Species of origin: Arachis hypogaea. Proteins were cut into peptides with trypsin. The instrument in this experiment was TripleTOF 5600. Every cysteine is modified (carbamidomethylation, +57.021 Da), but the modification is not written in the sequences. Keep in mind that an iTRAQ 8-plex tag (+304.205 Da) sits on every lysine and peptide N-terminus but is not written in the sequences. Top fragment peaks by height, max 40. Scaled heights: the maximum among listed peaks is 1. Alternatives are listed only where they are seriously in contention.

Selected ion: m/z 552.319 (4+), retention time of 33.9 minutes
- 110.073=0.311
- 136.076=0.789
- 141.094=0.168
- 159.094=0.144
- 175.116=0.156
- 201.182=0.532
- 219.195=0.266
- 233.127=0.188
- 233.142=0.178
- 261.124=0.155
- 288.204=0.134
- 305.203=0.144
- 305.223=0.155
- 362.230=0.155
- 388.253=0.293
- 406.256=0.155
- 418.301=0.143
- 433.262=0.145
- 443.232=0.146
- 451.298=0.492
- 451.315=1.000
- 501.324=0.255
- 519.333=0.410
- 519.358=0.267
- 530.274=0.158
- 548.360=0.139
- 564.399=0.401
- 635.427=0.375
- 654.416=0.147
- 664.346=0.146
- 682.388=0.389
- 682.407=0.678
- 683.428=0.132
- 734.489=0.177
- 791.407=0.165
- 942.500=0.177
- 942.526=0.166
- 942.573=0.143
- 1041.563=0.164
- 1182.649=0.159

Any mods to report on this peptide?
None.

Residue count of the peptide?
Length: 15 residues.

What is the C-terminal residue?
Lysine, written K.

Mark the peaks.
ion	m/z
Imm-Y	136.076
int(YP-CO)	233.127
int(YP)	261.124
b1	406.256
y1	451.315
b2-H2O	501.324
b2	519.333
y2	564.399
y3	635.427
a3	654.416
b3	682.407
y4	734.489
b5	942.526
b6	1041.563

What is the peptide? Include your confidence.
TLYPYVTGSSVVALK, probability 99%